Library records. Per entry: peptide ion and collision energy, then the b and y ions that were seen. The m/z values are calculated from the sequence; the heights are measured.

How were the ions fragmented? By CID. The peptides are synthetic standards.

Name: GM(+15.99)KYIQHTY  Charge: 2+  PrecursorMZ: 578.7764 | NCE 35
<pre>
182.081;4.5 [y1]
205.064;7.3 [b2]
283.129;21.7 [y2]
305.157;0.3 [b5(2+)]
331.169;0.1 [y5(2+)]
333.159;8.6 [b3]
369.186;1.2 [b6(2+)]
412.701;0.8 [y6(2+)]
420.188;30.8 [y3]
437.716;21.9 [b7(2+)]
476.748;34.4 [y7(2+)]
488.239;100.0 [b8(2+)]
496.222;18.1 [b4]
548.246;28.2 [y4]
550.266;5.1 [y8(2+)]
609.307;24.2 [b5]
661.330;27.1 [y5]
737.365;19.3 [b6]
824.394;43.3 [y6]
874.424;33.0 [b7]
952.489;18.4 [y7]
975.472;1.4 [b8]
</pre>

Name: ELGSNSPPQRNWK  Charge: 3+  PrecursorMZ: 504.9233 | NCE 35
<pre>
147.113;0.9 [y1]
167.100;0.2 [y2(2+)]
243.134;3.3 [b2]
300.155;0.2 [b3]
302.172;2.1 [y4(2+)]
333.192;1.1 [y2]
366.201;1.0 [y5(2+)]
387.187;1.2 [b4]
414.727;12.6 [y6(2+)]
447.235;3.3 [y3]
463.254;100.0 [y7(2+)]
501.230;0.1 [b5]
506.770;42.0 [y8(2+)]
563.791;55.9 [y9(2+)]
588.262;0.4 [b6]
590.789;1.2 [b11(2+)]
603.336;1.3 [y4]
607.307;26.0 [y10(2+)]
635.818;57.4 [y11(2+)]
683.829;1.5 [b12(2+)]
685.315;0.4 [b7]
692.360;1.8 [y12(2+)]
731.395;1.8 [y5]
782.368;0.3 [b8]
828.448;10.1 [y6]
</pre>

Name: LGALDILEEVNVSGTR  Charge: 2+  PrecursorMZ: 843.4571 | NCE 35
<pre>
242.150;0.9 [b3]
276.167;6.1 [y2]
333.188;25.2 [y3]
355.234;5.4 [b4]
420.220;66.8 [y4]
431.225;0.7 [y8(2+)]
470.261;21.9 [b5]
519.289;31.6 [y5]
552.288;1.0 [y10(2+)]
583.345;36.1 [b6]
633.331;90.4 [y6]
666.344;1.9 [y12(2+)]
696.429;40.6 [b7]
722.886;3.9 [y13(2+)]
732.400;53.4 [y7]
758.404;2.4 [y14(2+)]
786.915;1.3 [y15(2+)]
825.472;58.4 [b8]
861.442;51.3 [y8]
954.514;25.3 [b9]
990.485;100.0 [y9]
1053.583;48.1 [b10]
1103.569;90.9 [y10]
1167.626;19.6 [b11]
1216.653;25.2 [y11]
1266.694;55.4 [b12]
1331.680;21.3 [y12]
1353.726;26.0 [b13]
1410.747;1.0 [b14]
1444.764;2.3 [y13]
1511.795;4.0 [b15]
1515.801;0.3 [y14]
1572.823;0.1 [y15]
</pre>

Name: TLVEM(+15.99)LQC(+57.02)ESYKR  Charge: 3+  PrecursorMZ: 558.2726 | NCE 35
<pre>
175.119;0.8 [y1]
215.139;7.7 [b2]
233.642;0.2 [y3(2+)]
277.158;0.7 [y4(2+)]
303.214;0.2 [y2]
314.207;1.7 [b3]
421.695;1.0 [y6(2+)]
443.250;1.3 [b4]
466.277;0.4 [y3]
485.724;1.6 [y7(2+)]
542.266;2.0 [y8(2+)]
553.309;0.3 [y4]
590.285;0.5 [b5]
615.784;3.2 [y9(2+)]
680.305;22.7 [y10(2+)]
682.352;1.4 [y5]
703.370;0.4 [b6]
729.839;100.0 [y11(2+)]
786.381;1.8 [y12(2+)]
831.428;0.3 [b7]
842.383;0.3 [y6]
970.441;0.3 [y7]
991.459;0.1 [b8]
1083.525;0.1 [y8]
1120.501;0.1 [b9]
</pre>

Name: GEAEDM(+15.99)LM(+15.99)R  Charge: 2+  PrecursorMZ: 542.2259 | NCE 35
<pre>
175.119;6.1 [y1]
187.071;11.2 [b2]
258.108;11.8 [b3]
291.641;0.1 [y4(2+)]
322.154;11.0 [y2]
349.154;1.1 [y5(2+)]
387.151;10.5 [b4]
413.675;2.9 [y6(2+)]
435.238;9.6 [y3]
449.194;100.0 [y7(2+)]
502.178;10.0 [b5]
513.715;2.3 [y8(2+)]
582.274;13.3 [y4]
649.213;4.1 [b6]
697.301;48.9 [y5]
762.297;8.0 [b7]
826.343;28.5 [y6]
897.380;29.2 [y7]
909.333;15.7 [b8]
</pre>